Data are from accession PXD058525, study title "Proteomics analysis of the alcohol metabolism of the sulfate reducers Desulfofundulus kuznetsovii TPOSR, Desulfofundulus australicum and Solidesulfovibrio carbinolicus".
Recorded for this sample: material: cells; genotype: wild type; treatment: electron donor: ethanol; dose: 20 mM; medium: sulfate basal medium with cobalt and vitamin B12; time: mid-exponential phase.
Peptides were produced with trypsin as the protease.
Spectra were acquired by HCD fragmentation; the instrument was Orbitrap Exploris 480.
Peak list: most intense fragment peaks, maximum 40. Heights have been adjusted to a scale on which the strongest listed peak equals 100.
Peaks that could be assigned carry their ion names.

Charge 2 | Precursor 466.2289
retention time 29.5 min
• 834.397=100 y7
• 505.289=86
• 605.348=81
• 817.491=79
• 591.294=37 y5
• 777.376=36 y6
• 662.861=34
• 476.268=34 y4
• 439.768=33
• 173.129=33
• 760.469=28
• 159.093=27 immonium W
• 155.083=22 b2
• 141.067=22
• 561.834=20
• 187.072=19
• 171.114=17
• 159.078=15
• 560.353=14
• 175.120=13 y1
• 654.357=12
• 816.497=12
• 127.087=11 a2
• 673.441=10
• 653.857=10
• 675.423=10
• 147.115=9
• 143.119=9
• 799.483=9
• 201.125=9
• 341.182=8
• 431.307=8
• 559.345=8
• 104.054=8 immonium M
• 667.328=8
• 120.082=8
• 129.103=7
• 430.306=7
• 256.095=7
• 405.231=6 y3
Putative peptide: PGWDAVMR
Certainty: firm, 99%
Also possible: none
Modified residues: none | Calculated mass: 930.4382 Da | Precursor error: +5.4 ppm | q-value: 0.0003 | Measured neutral mass: 930.443 Da